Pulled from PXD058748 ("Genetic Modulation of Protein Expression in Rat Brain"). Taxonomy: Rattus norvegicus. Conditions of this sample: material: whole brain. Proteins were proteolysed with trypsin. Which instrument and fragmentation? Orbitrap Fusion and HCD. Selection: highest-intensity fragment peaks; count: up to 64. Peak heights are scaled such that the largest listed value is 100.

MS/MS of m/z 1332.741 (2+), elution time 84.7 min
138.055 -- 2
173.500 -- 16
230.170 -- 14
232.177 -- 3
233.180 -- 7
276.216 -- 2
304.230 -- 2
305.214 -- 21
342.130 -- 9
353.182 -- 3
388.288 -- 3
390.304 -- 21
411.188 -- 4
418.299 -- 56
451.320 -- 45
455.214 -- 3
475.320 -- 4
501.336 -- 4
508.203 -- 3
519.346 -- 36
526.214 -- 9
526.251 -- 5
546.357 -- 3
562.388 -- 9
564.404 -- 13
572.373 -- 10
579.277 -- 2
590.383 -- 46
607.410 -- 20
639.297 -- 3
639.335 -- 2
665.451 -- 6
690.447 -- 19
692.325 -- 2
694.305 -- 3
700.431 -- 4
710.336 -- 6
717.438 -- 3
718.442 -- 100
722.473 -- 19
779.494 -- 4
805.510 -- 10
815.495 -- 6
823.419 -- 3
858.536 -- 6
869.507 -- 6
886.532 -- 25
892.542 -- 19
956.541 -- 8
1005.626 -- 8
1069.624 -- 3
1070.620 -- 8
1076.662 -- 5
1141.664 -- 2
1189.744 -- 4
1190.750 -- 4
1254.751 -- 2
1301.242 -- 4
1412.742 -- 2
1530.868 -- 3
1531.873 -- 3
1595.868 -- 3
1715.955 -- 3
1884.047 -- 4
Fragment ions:
y1 +K[TMTpro]: 451.320
y2 +I: 564.404
y3 +T: 665.451
y4 +G: 722.473
y5 +M[Oxidation]: 869.507
y6 +S: 956.541
y7 +L: 1069.624
b1 +[TMTpro]-L: 418.299
b2 +T: 519.346
b3 +A: 590.383
b4 +Q: 718.442
b5 +P: 815.495
b6 +A: 886.532
b8 +PS: 1070.620
b13: 1595.868
y5-CH4SO: 805.510
y6-CH4SO: 892.542
y7-CH4SO: 1005.626
y8-CH4SO: 1076.662
y9-CH4SO: 1189.744
y12-CH4SO: 1530.868
b2-H2O: 501.336
b3-H2O: 572.373
b4-H2O: 700.431
a1: 390.304
a3: 562.388
a4: 690.447
a6: 858.536
internal PED: 342.130
internal PAPS: 353.182
internal PSPE: 411.188
internal PEDL: 455.214
internal PSPED: 526.214
internal PEDLA: 526.251
internal PAPSPE: 579.277
internal PSPEDL: 639.297
internal PEDLAL: 639.335
whole tag: 305.214
y9-CH4SO iso1: 1190.750
y12-CH4SO iso1: 1531.873
Match: [TMTpro]-LTAQPAPSPEDLALSM[Oxidation]GTIK[TMTpro] 99%
Mods: a TMTpro tag on the N-terminus, oxidation on M16 and a TMTpro tag on K20 | Chemical formula: C105[13C]14H200N24[15N]4O37S | Calculated monoisotopic mass: 2663.4701 Da | Share of listed intensity explained: 83% | Measured neutral mass: 2663.467 Da